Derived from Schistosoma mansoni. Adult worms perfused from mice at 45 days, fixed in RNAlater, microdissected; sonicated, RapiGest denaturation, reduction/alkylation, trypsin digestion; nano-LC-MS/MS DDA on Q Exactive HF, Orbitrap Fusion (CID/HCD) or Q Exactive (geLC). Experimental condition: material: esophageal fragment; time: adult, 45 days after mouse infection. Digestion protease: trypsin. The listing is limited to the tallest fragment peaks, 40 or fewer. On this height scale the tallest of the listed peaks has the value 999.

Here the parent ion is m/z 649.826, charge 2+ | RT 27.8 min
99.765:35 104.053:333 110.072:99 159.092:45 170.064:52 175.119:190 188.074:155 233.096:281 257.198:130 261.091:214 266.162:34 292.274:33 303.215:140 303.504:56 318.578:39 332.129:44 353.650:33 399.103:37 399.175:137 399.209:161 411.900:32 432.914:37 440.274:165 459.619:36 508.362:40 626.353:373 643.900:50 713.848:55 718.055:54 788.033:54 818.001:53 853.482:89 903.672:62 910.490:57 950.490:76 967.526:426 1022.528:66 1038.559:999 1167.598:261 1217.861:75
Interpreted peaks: {"y1 +R": 175.119, "y2 +K": 303.215, "y3 +H": 440.274, "y4 +W": 626.353, "y6 +NI": 853.482, "y8 +GG": 967.526, "y9 +A": 1038.559, "y10 +E": 1167.598, "b2 +ME": 261.091, "b3 +A": 332.129, "y8-17": 950.490, "a2": 233.096, "int HK": 266.162, "immonium M": 104.053, "immonium H": 110.072, "immonium W": 159.092}
Suggested sequence: MEAGGNIWHKR
Match confidence: 0.99
Not ruled out: nothing close
Formula: C56H87N19O15S
Monoisotopic mass: 1297.6350 Da
Share of listed intensity explained: 71%
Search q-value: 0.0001
Protein's organism: Schistosoma mansoni